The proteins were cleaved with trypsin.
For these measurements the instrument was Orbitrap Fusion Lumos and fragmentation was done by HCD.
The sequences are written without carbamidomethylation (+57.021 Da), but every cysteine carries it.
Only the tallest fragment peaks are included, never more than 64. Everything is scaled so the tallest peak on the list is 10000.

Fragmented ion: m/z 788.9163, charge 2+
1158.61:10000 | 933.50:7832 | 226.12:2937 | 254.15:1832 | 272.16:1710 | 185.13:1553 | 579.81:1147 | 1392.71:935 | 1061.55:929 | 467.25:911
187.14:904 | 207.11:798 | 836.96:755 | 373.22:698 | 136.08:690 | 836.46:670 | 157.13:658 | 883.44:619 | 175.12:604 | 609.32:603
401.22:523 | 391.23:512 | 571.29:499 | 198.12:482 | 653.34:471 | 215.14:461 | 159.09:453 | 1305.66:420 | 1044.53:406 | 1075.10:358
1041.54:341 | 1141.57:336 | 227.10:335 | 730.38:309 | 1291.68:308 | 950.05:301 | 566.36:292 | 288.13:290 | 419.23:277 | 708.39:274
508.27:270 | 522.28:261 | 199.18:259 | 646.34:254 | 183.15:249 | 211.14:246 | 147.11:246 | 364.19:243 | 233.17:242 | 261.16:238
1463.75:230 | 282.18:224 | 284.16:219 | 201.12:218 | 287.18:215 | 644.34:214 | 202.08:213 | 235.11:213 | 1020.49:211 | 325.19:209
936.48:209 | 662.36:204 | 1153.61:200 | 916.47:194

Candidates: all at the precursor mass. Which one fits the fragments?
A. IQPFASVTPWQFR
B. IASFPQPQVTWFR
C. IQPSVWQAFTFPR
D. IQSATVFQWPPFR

Best fit: B

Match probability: 99%
Peak assignments:
1158.61 → y(9)
933.50 → y(7)
226.12 → int. PQ
254.15 → b(3)-H2O
272.16 → b(3)
185.13 → b(2)
579.81 → y(9)++
1392.71 → y(11)
1061.55 → y(8)
467.25 → y(7)++
207.11 → int. SF-CO
157.13 → a(2)
175.12 → y(1)
609.32 → y(4)
401.22 → b(4)-H2O
391.23 → a(4)
571.29 → y(9)-NH3++
198.12 → int. PQ-CO
653.34 → y(10)++
159.09 → Imm-W
1305.66 → y(10)
1044.53 → y(8)-NH3
1141.57 → y(9)-NH3
288.13 → int. TW
419.23 → b(4)
708.39 → y(5)
508.27 → y(3)
522.28 → y(8)-H2O++
1463.75 → y(12)
201.12 → int. VT
644.34 → b(6)
235.11 → int. SF
325.19 → int. PQV
916.47 → y(7)-NH3